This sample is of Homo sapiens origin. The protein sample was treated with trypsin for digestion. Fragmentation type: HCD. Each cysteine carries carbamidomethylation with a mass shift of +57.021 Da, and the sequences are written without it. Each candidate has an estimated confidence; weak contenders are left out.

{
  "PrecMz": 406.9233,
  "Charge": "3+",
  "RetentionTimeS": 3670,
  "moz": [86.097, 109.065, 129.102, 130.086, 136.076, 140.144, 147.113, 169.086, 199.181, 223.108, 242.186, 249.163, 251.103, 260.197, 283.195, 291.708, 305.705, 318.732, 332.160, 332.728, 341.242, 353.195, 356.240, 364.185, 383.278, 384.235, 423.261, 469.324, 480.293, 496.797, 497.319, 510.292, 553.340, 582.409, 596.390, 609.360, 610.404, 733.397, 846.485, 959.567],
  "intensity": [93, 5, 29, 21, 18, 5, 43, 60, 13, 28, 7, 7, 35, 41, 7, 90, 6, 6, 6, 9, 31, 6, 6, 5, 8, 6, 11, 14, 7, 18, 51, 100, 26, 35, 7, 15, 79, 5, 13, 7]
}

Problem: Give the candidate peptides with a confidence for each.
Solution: LLRNLVSYLK [high]

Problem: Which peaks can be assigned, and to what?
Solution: {"147.113": "y1", "260.197": "y2", "423.261": "y3", "510.292": "y4", "609.360": "y5", "496.797": "y8^2", "553.340": "y9^2", "383.278": "b3", "497.319": "b4", "249.163": "b4^2", "610.404": "b5", "305.705": "b5^2", "959.567": "b8", "129.102": "y1-18", "130.086": "y1-17", "242.186": "y2-18", "199.181": "a2", "469.324": "a4", "582.409": "a5", "223.108": "internal SY-28", "251.103": "internal SY", "364.185": "internal SYL", "384.235": "internal LRN", "86.097": "imm(L/I)", "136.076": "imm(Y)"}

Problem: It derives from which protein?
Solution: Putative RNA-binding protein 15B (RBM15B, Q8NDT2), residues 820 to 829.